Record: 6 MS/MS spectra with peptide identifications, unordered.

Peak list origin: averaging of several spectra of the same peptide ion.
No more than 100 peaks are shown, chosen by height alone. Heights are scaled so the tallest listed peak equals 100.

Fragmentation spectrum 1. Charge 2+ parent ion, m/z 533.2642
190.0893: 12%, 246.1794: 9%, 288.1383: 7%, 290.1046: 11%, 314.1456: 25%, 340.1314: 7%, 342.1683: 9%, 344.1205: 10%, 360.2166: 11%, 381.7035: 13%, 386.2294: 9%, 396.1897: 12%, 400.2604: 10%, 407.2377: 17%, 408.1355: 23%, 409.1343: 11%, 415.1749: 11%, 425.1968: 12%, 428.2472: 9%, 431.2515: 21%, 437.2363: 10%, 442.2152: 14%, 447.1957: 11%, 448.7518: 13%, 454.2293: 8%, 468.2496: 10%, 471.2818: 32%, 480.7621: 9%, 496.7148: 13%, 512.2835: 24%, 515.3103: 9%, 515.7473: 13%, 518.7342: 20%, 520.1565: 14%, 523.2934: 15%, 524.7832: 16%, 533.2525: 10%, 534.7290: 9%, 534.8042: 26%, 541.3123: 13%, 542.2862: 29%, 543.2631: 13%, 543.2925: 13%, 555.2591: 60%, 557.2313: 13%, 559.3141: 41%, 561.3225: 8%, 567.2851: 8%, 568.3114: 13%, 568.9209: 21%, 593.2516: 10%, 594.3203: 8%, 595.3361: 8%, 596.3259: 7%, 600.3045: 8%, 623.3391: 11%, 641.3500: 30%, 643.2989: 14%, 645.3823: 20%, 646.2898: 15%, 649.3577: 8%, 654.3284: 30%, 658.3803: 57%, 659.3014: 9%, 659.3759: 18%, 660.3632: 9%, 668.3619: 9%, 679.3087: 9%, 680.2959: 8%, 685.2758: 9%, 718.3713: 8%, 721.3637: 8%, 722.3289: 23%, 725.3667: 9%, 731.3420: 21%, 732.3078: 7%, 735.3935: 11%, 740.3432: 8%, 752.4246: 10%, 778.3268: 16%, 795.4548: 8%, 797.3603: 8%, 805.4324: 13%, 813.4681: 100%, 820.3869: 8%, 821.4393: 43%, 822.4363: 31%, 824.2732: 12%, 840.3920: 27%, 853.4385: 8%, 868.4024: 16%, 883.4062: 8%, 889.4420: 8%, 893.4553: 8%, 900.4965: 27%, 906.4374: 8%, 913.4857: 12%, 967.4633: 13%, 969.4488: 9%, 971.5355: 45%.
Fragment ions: 246.1794: y2 +VK | 431.2515: y4 +NA | 559.3141: y5 +Q | 658.3803: y6 +V | 821.4393: y7 +Y | 408.1355: b3 +EDY | 542.2862: y5-NH3 | 641.3500: y6-NH3 | 533.2525: parent^2+ | 409.1343: b3 13C | 543.2925: y5-NH3 13C | 659.3759: y6 13C | 822.4363: y7 13C
ID: EDYVQNAVK
Assignment confidence: 99%
Close rivals: nothing close
PTMs: none
Intensity explained: 21%

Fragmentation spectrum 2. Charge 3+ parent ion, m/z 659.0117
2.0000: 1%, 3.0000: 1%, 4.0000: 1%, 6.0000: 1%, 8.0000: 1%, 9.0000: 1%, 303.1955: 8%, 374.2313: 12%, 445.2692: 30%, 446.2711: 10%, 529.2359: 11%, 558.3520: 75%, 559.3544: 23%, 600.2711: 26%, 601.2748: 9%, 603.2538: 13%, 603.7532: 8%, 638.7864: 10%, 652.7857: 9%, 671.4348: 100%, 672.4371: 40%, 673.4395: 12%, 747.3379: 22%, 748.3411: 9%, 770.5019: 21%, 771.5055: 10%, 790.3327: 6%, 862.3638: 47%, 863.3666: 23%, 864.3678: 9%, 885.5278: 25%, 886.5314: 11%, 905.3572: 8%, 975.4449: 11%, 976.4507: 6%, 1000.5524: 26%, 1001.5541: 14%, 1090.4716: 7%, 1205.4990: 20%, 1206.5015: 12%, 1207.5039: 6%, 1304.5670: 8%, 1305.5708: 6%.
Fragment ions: 303.1955: y3 +VGK | 374.2313: y4 +A | 445.2692: y5 +A | 558.3520: y6 +L | 671.4348: y7 +I | 770.5019: y8 +V | 885.5278: y9 +D | 1000.5524: y10 +D | 529.2359: b5 | 600.2711: b6 +A | 747.3379: b7 +F | 862.3638: b8 +D | 975.4449: b9 +L | 1090.4716: b10 +D | 1205.4990: b11 +D | 603.2538: b11^2+ | 1304.5670: b12 +V | 652.7857: b12^2+ | 446.2711: y5 13C | 559.3544: y6 13C | 601.2748: b6 13C | 603.7532: b11^2+ 13C | 672.4371: y7 13C | 673.4395: y7 13C2 | 748.3411: b7 13C | 771.5055: y8 13C | 863.3666: b8 13C | 864.3678: b8 13C2 | 886.5314: y9 13C | 976.4507: b9 13C | 1001.5541: y10 13C | 1206.5015: b11 13C | 1207.5039: b11 13C2 | 1305.5708: b12 13C
ID: GDKPMAFDLDDVILAAVGK
Assignment confidence: 99%
Close rivals: nothing close
PTMs: none
Intensity explained: 97%

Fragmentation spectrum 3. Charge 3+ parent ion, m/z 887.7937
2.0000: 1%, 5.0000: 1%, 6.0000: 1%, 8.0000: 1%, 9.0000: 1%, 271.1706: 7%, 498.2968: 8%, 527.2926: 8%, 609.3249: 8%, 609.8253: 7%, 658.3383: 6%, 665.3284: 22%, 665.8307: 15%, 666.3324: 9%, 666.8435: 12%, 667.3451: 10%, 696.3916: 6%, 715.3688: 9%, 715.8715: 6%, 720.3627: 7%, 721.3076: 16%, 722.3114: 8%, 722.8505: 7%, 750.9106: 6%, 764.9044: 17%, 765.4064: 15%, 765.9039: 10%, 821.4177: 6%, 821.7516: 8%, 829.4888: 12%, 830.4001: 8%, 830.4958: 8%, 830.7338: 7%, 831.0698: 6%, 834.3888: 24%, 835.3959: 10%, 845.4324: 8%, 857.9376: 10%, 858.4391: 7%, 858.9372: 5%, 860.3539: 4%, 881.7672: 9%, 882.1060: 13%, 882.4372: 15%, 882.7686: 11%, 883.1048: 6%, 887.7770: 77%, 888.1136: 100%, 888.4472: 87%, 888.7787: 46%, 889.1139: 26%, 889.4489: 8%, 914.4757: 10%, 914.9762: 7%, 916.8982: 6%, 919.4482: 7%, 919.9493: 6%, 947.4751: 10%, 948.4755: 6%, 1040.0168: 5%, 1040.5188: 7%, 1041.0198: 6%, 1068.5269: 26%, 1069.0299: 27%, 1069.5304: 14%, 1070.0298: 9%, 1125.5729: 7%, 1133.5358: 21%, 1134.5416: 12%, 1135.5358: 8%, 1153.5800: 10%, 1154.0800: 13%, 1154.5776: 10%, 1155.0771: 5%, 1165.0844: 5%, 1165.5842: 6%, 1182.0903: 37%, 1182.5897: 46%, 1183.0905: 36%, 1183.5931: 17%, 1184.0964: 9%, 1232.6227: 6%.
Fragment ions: 721.3076: y6 | 834.3888: y7 +I | 947.4751: y8 +I | 1133.5358: y10 +GE | 665.3284: y12^2+ +PV | 919.4482: y17^2+ | 1040.0168: y19^2+ +LQ | 1068.5269: y20^2+ +G | 1153.5800: y22^2+ +GI | 1182.0903: y23^2+ +G | 821.4177: y24^3+ +V | 696.3916: b9 | 666.8435: b15^2+ | 715.3688: b16^2+ +P | 764.9044: b17^2+ +V | 857.9376: b19^2+ +GE | 914.4757: b20^2+ +I | 658.3383: b15-NH3^2+ | 887.7770: parent^3+ | 665.8307: y12^2+ 13C | 666.3324: y12^2+ 13C2 | 667.3451: b15^2+ 13C | 715.8715: b16^2+ 13C | 722.3114: y6 13C | 765.4064: b17^2+ 13C | 765.9039: b17^2+ 13C2 | 821.7516: y24^3+ 13C | 835.3959: y7 13C | 858.4391: b19^2+ 13C | 858.9372: b19^2+ 13C2 | 888.1136: parent^3+ 13C | 888.4472: parent^3+ 13C2 | 888.7787: parent^3+ 13C3 | 914.9762: b20^2+ 13C | 919.9493: y17^2+ 13C | 948.4755: y8 13C | 1040.5188: y19^2+ 13C | 1041.0198: y19^2+ 13C2 | 1069.0299: y20^2+ 13C | 1069.5304: y20^2+ 13C2 | 1070.0298: y20^2+ 13C3 | 1134.5416: y10 13C | 1135.5358: y10 13C2 | 1154.0800: y22^2+ 13C | 1154.5776: y22^2+ 13C2 | 1155.0771: y22^2+ 13C3 | 1182.5897: y23^2+ 13C | 1183.0905: y23^2+ 13C2 | 1183.5931: y23^2+ 13C3
ID: GAAVGGIGLQGHVTNPVGEIIC(+57.02)DALDK
Assignment confidence: 90%
Close rivals: nothing close
PTMs: carbamidomethylation on C22
Intensity explained: 79%

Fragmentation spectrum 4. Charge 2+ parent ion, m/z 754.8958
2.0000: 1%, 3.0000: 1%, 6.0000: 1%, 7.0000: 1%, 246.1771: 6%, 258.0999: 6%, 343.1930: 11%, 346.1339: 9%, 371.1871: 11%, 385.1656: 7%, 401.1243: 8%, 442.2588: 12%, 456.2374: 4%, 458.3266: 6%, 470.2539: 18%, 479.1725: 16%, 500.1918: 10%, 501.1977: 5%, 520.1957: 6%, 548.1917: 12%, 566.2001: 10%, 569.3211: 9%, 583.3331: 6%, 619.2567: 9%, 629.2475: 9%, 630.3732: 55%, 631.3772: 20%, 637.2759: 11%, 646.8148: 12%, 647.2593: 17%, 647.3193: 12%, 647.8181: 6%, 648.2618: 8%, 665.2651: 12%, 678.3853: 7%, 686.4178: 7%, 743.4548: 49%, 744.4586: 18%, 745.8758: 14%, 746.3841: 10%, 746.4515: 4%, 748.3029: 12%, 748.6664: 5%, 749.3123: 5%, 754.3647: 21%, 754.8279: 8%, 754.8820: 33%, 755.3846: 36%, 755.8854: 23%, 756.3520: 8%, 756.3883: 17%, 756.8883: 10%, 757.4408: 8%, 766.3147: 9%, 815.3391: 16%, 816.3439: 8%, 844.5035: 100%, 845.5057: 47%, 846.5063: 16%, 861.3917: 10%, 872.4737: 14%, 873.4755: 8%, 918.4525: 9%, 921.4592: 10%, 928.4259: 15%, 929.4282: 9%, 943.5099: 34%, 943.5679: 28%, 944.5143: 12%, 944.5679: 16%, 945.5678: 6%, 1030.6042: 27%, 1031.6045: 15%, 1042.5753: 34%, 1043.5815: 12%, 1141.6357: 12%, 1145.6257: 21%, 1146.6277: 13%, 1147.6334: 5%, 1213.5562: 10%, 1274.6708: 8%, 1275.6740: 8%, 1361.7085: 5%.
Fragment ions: 246.1771: y2 +VK | 458.3266: y4 +LV | 630.3732: y6 +GD | 743.4548: y7 +L | 844.5035: y8 +T | 943.5679: y9 +V | 1030.6042: y10 +S | 1145.6257: y11 +D | 1274.6708: y12 +E | 1361.7085: y13 +S | 479.1725: b4 | 566.2001: b5 +S | 665.2651: b6 +V | 766.3147: b7 +T | 346.1339: b3-H2O | 548.1917: b5-H2O | 647.2593: b6-H2O | 748.3029: b7-H2O | 861.3917: b8-H2O | 637.2759: a6 | 745.8758: parent-H2O^2+ | 754.8820: parent^2+ | 631.3772: y6 13C | 648.2618: b6-H2O 13C | 744.4586: y7 13C | 746.3841: parent-H2O^2+ 13C | 749.3123: b7-H2O 13C | 755.3846: parent^2+ 13C | 755.8854: parent^2+ 13C2 | 756.3883: parent^2+ 13C3 | 845.5057: y8 13C | 846.5063: y8 13C2 | 944.5679: y9 13C | 945.5678: y9 13C2 | 1031.6045: y10 13C | 1146.6277: y11 13C | 1147.6334: y11 13C2 | 1275.6740: y12 13C
ID: FSEDSVTLGDLVVK
Assignment confidence: 99%
Close rivals: nothing close
PTMs: none
Intensity explained: 62%

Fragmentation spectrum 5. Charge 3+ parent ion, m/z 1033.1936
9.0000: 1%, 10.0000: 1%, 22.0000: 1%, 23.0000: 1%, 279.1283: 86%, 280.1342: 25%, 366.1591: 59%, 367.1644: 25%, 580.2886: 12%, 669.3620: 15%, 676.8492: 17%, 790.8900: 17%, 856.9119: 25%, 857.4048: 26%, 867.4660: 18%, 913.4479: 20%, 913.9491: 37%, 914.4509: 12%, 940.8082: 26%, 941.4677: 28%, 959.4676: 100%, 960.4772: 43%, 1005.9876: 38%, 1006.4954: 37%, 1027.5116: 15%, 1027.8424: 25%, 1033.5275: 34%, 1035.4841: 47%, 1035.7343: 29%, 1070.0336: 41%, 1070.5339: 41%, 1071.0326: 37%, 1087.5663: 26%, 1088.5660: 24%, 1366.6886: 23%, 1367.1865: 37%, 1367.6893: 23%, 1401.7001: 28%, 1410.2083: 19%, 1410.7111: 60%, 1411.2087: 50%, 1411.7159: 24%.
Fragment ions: 279.1283: y2 +PY | 366.1591: y3 +S | 580.2886: y5 +TL | 959.4676: y9 | 1087.5663: y10 +K | 669.3620: b6 | 867.4660: b8 +PT | 676.8492: b13^2+ | 856.9119: b17^2+ | 913.4479: b18^2+ +I | 1005.9876: b20^2+ +NA | 1070.0336: b21^2+ +K | 1366.6886: b27^2+ | 1410.2083: b28^2+ +S | 941.4677: y9-H2O | 1401.7001: b28-NH3^2+ | 1027.5116: parent-NH3^3+ | 280.1342: y2 13C | 367.1644: y3 13C | 857.4048: b17^2+ 13C | 913.9491: b18^2+ 13C | 914.4509: b18^2+ 13C2 | 960.4772: y9 13C | 1006.4954: b20^2+ 13C | 1027.8424: parent-NH3^3+ 13C | 1070.5339: b21^2+ 13C | 1071.0326: b21^2+ 13C2 | 1088.5660: y10 13C | 1367.1865: b27^2+ 13C | 1367.6893: b27^2+ 13C2 | 1410.7111: b28^2+ 13C | 1411.2087: b28^2+ 13C2 | 1411.7159: b28^2+ 13C3
ID: FIHAISPTPASVMSSADINAKPPNATLSPY
Assignment confidence: 90%
Close rivals: nothing close
PTMs: none
Intensity explained: 88%

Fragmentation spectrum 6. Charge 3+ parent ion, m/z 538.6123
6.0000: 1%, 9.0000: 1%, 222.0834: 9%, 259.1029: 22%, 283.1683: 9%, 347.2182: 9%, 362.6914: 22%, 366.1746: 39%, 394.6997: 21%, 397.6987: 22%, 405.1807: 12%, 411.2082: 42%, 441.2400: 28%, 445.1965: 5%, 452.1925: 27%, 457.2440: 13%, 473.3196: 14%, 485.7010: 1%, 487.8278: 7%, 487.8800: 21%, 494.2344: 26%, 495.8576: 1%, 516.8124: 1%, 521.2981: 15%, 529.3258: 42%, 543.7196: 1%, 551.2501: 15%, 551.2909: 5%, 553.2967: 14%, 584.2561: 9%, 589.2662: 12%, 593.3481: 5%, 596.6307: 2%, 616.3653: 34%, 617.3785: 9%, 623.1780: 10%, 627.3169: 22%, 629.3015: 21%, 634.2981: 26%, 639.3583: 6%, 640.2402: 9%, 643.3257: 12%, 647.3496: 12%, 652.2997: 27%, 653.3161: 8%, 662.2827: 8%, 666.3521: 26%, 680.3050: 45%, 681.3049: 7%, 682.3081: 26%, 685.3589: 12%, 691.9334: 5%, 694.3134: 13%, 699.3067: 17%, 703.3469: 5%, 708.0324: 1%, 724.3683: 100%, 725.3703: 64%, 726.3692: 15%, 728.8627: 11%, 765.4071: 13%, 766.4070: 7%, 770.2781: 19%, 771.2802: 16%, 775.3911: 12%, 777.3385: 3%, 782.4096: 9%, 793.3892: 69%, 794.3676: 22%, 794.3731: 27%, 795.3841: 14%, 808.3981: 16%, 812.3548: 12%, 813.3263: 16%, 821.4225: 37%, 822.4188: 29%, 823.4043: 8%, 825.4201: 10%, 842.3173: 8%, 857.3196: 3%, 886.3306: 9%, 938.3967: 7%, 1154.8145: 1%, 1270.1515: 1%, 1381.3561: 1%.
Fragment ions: 441.2400: y4 | 627.3169: y5 +W | 724.3683: y6 +P | 362.6914: y6^2+ | 821.4225: y7 +P | 411.2082: y7^2+ | 366.1746: b3 +EVH | 494.2344: b5 +GA | 680.3050: b6 +W | 793.3892: b7 +L | 405.1807: b4-H2O | 775.3911: b7-H2O | 452.1925: int(HGAW) | 666.3521: int(PPWLAT) | 681.3049: b6 13C | 725.3703: y6 13C | 726.3692: y6 13C2 | 822.4188: y7 13C
ID: EVHGAWLPPWLATH
Assignment confidence: 99%
Close rivals: nothing close
PTMs: none
Intensity explained: 45%

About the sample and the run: Material from Zea mays was analysed. How were the ions fragmented? By CID.